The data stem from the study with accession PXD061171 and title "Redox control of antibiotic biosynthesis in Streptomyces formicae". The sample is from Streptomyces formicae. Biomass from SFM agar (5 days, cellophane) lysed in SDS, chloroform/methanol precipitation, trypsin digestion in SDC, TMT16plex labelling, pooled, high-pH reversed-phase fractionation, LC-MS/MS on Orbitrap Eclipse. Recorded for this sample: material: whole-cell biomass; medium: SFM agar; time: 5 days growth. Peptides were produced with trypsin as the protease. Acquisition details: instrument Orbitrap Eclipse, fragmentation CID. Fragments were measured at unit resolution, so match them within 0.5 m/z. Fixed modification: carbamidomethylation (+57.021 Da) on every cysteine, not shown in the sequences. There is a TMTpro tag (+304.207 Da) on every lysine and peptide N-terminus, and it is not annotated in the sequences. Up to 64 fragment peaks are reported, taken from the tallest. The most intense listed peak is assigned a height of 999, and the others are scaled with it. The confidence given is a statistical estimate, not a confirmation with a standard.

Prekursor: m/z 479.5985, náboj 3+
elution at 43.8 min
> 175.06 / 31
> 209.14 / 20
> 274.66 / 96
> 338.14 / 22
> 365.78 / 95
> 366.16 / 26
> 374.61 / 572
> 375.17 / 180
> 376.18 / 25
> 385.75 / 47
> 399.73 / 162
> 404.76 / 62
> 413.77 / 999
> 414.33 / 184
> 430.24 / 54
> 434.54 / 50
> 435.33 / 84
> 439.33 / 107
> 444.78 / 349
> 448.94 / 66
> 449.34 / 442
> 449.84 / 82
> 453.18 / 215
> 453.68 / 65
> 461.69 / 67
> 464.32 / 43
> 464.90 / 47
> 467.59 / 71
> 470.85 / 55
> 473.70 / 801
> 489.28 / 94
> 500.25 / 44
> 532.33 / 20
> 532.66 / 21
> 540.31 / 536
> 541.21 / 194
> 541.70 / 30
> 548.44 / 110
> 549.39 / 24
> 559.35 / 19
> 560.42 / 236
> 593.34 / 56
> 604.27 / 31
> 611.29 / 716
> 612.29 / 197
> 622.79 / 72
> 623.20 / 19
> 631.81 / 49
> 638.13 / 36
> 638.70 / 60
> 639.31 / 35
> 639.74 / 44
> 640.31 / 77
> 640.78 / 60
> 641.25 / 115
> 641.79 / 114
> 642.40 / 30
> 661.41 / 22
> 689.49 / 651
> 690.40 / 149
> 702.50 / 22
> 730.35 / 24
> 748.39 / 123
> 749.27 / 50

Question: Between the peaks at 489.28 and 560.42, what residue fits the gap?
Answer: The gap comes to 71.14. The residue that fits is alanine (A), residue mass 71.04.

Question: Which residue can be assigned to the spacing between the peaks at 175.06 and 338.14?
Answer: That is a gap of 163.08, so it matches tyrosine (Y) (residue mass 163.06).

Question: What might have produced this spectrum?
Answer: AIAEHATTYR
Conf.: 99%

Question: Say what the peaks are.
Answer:
175.06 y(1)
338.14 y(2)
365.78 y(6)-H2O²⁺
374.61 y(6)²⁺
413.77 b(5)²⁺
439.33 y(3) or y(7)²⁺
449.34 b(6)²⁺
473.70 precursor-H2O³⁺
489.28 b(2)
540.31 y(4)
541.21 y(4) M+1
560.42 b(3)
593.34 y(5)-H2O
611.29 y(5)
612.29 y(5) M+1
689.49 b(4)
690.40 b(4) M+1
748.39 y(6)
749.27 y(6) M+1

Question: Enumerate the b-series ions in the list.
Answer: b2, b3, b4, b5 and b6.

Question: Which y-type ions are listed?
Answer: y1, y2, y4, y5 and y6.